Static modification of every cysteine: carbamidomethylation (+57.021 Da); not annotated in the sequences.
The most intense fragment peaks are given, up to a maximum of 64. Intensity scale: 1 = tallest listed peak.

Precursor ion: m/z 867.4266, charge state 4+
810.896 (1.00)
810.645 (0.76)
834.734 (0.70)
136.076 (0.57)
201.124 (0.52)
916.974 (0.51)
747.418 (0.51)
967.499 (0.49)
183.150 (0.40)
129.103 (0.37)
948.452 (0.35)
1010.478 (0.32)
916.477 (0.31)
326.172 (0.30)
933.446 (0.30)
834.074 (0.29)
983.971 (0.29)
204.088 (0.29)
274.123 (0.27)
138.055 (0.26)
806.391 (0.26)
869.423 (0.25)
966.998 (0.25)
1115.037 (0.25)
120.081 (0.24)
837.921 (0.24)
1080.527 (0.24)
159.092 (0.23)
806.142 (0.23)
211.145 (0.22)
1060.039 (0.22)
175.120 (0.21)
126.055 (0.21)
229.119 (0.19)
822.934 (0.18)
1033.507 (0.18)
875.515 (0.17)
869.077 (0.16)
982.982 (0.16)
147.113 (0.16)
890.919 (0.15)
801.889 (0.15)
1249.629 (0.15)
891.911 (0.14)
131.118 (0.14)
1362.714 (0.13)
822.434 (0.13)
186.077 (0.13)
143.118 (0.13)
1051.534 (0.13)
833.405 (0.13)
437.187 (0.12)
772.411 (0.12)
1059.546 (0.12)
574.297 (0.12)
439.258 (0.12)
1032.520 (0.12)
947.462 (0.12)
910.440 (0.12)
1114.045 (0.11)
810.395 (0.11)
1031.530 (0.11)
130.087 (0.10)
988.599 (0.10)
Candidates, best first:
- DLPIWNYDGSSTGQTTSTNSDTHLKPQAIYR 0.90
PTMs: none | Monoisotopic mass: 3465.6437 Da | Share of listed intensity explained: 33% | Backbone bonds with an ion: 11 of 30 | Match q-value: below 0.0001 | Measured neutral mass: 3465.677 Da
Interpreted peaks: 175.120 = y(1), 747.418 = y(6), 875.515 = y(7), 988.599 = y(8), 822.434 = y(14)^2, 916.477 = y(16)^2, 966.998 = y(17)^2, 1059.546 = y(19)^2, 810.395 = y(29)^4, 229.119 = b(2), 326.172 = b(3), 439.258 = b(4), 201.124 = a(2), 136.076 = immonium Y, 159.092 = immonium W, 822.934 = y(14)^2 isotope, 916.974 = y(16)^2 isotope, 967.499 = y(17)^2 isotope, 1060.039 = y(19)^2 isotope

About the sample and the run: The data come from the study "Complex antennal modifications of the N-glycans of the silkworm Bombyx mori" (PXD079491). The sample was obtained from Bombyx mori. Silkworm proteins, HILIC-enriched and trypsin-digested in solution (or gel bands in-gel digested), run on an Ultimate 3000 nano-HPLC with PepMap precolumn and a Q Exactive HF by LC-MS/MS. Sample details: extract: HILIC glycopeptide enrichment, trypsin in-solution digest. The protease used was trypsin. Recorded with HCD fragmentation (instrument: Q Exactive HF).